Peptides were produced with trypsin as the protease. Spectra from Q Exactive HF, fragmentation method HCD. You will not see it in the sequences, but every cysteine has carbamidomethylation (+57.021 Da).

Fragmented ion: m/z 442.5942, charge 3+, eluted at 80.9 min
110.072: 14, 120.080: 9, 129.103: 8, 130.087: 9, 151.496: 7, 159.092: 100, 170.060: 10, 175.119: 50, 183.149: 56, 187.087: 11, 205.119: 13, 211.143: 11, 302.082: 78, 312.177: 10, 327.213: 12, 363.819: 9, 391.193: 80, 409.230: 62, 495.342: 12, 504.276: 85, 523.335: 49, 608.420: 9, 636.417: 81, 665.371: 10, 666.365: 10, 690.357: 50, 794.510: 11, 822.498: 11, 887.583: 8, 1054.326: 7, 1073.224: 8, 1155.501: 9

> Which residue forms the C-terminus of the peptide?
Arginine [R].

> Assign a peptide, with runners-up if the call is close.
#1 GLRPVLWLSER, probability 99%

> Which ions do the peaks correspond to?
m/z 175.119: y1+
m/z 391.193: y3+
m/z 504.276: y4+
m/z 690.357: y5+
m/z 327.213: b3+
m/z 523.335: b5+
m/z 636.417: b6+
m/z 822.498: b7+
m/z 495.342: a5+
m/z 608.420: a6+
m/z 159.092: Imm-W